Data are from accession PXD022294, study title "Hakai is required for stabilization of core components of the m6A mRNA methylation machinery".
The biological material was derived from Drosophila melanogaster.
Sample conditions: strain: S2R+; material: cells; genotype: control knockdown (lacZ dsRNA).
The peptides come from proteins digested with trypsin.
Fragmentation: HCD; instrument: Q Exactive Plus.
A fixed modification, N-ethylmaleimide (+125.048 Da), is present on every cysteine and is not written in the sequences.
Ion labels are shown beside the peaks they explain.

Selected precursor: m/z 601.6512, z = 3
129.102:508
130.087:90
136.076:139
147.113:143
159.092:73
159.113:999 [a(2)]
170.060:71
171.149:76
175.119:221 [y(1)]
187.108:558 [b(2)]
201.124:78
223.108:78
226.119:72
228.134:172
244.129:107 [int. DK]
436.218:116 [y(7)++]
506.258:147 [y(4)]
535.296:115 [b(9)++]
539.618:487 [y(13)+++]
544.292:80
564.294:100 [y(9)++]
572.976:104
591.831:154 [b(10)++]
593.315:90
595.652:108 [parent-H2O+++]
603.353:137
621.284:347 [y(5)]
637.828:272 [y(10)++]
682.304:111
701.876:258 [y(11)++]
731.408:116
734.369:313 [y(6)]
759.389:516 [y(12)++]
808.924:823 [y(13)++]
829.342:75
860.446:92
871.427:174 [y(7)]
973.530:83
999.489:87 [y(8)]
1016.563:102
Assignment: SVVDKFKQHLDETTR
Reliability: 99%
Monoisotopic mass: 1801.9323 Da; Precursor error: -0.3 ppm; Share of listed intensity explained: 70%; Bonds covered: 11 of 14; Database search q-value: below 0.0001; Source protein: RNA-binding protein 4F (Rnp4F, Q9W4D2); Species: Drosophila melanogaster; Neutral mass: 1801.932 Da; Order not fixed by the main ion series: S1-V2, E12-T14